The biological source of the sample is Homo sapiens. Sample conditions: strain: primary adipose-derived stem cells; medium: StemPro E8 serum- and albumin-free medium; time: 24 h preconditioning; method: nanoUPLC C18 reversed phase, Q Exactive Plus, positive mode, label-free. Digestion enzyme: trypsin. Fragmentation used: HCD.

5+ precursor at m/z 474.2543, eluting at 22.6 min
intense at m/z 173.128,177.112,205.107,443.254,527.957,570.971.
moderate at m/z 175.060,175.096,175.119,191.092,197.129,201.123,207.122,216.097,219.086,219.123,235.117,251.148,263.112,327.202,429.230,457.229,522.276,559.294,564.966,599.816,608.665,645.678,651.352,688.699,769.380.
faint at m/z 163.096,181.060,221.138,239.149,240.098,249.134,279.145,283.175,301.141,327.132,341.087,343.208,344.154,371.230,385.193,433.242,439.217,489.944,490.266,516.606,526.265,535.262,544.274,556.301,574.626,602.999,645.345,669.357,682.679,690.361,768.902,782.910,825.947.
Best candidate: SLSQQIENIRSPEGSRKNPAR (confident, 99%)
Theoretical neutral mass: 2366.2415 Da | Explained intensity: 47% | Cleavages seen: 12 of 20 | Source protein: Collagen alpha-1(I) chain (COL1A1, P02452) | Residues: 1237-1257 | Taxon: Homo sapiens
Peak annotations: 173.128: a2, 175.119: y1, 201.123: b2, 216.097: int SQ, 343.208: y3, 344.154: int SQQ, 371.230: y6^2, 443.254: y8^2, 489.944: y13^3, 526.265: b5-H2O, 527.957: y14^3, 544.274: b5, 556.301: y10^2, 570.971: y15^3, 599.816: y11^2, 608.665: y16^3, 651.352: y17^3, 669.357: y12-NH3^2, 769.380: b7-NH3